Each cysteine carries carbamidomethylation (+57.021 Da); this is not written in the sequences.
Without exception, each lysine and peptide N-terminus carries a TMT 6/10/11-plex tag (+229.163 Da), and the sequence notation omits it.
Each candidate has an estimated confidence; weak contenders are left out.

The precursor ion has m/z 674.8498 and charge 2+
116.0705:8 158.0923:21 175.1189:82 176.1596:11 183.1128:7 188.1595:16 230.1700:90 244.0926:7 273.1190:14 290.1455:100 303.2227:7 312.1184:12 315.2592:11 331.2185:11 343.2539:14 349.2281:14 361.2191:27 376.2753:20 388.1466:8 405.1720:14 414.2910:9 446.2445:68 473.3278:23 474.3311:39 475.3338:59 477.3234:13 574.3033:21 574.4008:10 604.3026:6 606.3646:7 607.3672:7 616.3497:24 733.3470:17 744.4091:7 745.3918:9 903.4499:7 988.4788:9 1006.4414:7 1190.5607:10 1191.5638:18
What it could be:
1) LASDEQDSVR | secure, 99%
Modified residues: only the fixed ones; Error: +1.3 ppm; Share of listed intensity explained: 40%; Bonds covered: 6 of 9; Termini: one end was not made by the enzyme; Residues whose order the peaks leave open: S3-D4, Q6-D7, S8-V9
What each peak is:
158.0923 y1-NH3
175.1189 y1
230.1700 tag ion
315.2592 a1
343.2539 b1
361.2191 y3
414.2910 b2
473.3278 a3
604.3026 y5
616.3497 b4
733.3470 y6
745.3918 b5
988.4788 b7
1006.4414 y9

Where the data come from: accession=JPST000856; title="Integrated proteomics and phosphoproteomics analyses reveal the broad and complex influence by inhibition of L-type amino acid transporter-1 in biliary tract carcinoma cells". Species sampled: Homo sapiens. Sample conditions: strain: KKU-100; material: biliary tract cancer cells; extract: whole proteome. Protease: trypsin. Data were collected on Q Exactive.